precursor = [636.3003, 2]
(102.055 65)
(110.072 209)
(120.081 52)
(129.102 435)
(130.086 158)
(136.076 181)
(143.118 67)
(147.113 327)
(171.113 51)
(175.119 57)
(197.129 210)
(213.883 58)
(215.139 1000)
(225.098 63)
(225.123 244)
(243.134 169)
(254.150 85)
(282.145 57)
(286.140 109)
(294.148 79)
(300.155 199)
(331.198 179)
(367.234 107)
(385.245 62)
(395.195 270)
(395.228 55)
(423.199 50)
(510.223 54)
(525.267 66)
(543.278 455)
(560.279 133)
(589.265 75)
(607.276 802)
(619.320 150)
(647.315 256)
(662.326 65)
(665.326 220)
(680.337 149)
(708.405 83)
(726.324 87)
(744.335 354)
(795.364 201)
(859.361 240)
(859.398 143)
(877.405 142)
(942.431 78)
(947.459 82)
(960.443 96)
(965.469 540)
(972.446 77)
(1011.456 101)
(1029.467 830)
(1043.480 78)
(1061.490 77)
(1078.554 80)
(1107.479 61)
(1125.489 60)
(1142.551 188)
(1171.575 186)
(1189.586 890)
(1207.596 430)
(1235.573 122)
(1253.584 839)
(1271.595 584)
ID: ELGLDHPDTM[+15.9949]K
Confidence: firm, 99%
Cleavages seen: 10 of 10
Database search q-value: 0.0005
Observed mass: 1270.586 Da
Fragment matches:
mz,ion
102.055,a1
110.072,imm H
129.102,y1-H2O
130.086,y1-NH3
143.118,internal LG-CO
147.113,y1
171.113,internal LG
215.139,a2
225.123,b2-H2O
243.134,b2
282.145,b3-H2O
286.140,internal GLD
294.148,y2
300.155,b3
331.198,y3-CH4SO
395.195,y3
395.228,b4-H2O
423.199,internal GLDH
510.223,y4
543.278,y5-CH4SO
589.265,y5-H2O
607.276,y5
647.315,b6-H2O
665.326,b6
680.337,y6-CH4SO
726.324,y6-H2O
744.335,y6
795.364,y7-CH4SO
859.361,y7
859.398,b8-H2O
877.405,b8
960.443,b9-H2O
965.469,y9-CH4SO
972.446,y8
1011.456,y9-H2O
1029.467,y9
1061.490,b10-CH4SO
1078.554,y10-CH4SO
1107.479,b10-H2O
1125.489,b10
1142.551,y10
1271.595,prec

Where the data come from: Derived from Nicotiana benthamiana. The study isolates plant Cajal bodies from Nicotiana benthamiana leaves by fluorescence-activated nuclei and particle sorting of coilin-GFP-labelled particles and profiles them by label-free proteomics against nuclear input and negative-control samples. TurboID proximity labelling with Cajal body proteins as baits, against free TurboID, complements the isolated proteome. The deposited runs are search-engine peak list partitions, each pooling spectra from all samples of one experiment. The sample: material: leaf; extract: streptavidin-enriched biotinylated proteins; treatment: biotin labelling; method: Q Exactive HF, top7; pooled peak list. Cleavage enzyme: trypsin. Charge deconvolution was applied to those fragments whose charge was readable.